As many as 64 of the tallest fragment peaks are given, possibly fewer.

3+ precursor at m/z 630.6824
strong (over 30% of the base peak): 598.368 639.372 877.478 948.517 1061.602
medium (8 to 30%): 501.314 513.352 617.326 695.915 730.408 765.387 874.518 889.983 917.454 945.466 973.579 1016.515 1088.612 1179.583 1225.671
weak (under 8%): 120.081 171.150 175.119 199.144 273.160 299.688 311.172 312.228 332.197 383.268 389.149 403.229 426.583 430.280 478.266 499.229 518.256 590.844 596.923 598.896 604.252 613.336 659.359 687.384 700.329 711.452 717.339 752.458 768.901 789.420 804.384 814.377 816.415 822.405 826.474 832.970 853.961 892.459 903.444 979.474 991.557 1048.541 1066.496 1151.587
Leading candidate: ISLGFFHDVYIPAAALR - secure
PTMs: none | Monoisotopic mass: 1889.0200 Da | Precursor mass error: +2.9 ppm | Matched intensity: 29% | Neutral mass: 1889.025 Da | Residues the ladder does not order: I1-F6, A14-L16
Interpreted peaks:
| m/z | ion |
|---|---|
| 175.119 | y1 |
| 430.280 | y4 |
| 501.314 | y5 |
| 598.368 | y6 |
| 299.688 | y6 2+ |
| 711.452 | y7 |
| 874.518 | y8 |
| 973.579 | y9 |
| 1088.612 | y10 |
| 1225.671 | y11 |
| 613.336 | y11 2+ |
| 917.454 | b8 |
| 1016.515 | b9 |
| 1179.583 | b10 |
| 1151.587 | a10 |
| 311.172 | int. PAAA |
| 499.229 | int. FHDV |
| 120.081 | F immonium |
Another precursor seems to contribute: VVLAFLVDLDR (2+), giving b2 199.144, b3 312.228, b4 383.268, y3 403.229, y4 518.256, y5 617.326, y6 730.408, y7 877.478, y8 948.517, y9 1061.602

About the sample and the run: The study covers Homo sapiens and Toxoplasma gondii RH. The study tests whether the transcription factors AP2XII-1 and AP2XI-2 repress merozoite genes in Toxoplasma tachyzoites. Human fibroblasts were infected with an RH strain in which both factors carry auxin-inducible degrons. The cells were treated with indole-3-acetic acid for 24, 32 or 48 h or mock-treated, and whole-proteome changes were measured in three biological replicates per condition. The sample: strain: RH AP2XII-1 mAID / AP2XI-2 mAID; material: infected human foreskin fibroblast cells; genotype: AP2XII-1 and AP2XI-2 conditional double knockdown (auxin-inducible degron); treatment: indole-3-acetic acid (AP2 depletion); time: 48 h; medium: DMEM with 10% fetal bovine serum. Protease for the digest: trypsin. Acquisition instrument: Q Exactive HF.